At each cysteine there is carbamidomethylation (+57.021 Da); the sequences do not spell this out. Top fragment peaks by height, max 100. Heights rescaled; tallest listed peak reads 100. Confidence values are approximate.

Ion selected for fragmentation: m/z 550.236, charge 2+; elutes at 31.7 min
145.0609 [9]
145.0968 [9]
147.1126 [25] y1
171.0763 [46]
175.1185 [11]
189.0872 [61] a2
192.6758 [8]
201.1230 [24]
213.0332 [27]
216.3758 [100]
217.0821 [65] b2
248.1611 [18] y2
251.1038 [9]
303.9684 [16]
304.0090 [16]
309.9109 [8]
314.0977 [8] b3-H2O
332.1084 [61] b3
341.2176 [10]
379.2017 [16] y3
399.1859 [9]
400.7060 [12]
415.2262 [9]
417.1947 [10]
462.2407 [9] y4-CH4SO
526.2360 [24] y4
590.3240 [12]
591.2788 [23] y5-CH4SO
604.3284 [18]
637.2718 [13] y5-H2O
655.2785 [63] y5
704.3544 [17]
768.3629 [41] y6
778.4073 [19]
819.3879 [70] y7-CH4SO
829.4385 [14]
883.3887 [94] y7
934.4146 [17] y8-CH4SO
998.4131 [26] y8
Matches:
* TDDIEM[Oxidation]MTK [good, 85%]
* TDDIEMM[Oxidation]TK [speculative, 15%]
The peaks do not settle the modification site.
Mods: oxidation on M6 | Monoisotopic mass: 1098.4573 Da | Taxon: Danio rerio | Observed mass: 1098.457 Da

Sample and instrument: The sample material stems from Danio rerio. The sample: material: photoreceptor outer segments (retina); genotype: bbs1 knockout; time: adult, 5 months; extract: sucrose gradient enriched outer segments. Digest: trypsin. The mass spectrometer used was Q Exactive HF, with HCD as the fragmentation method.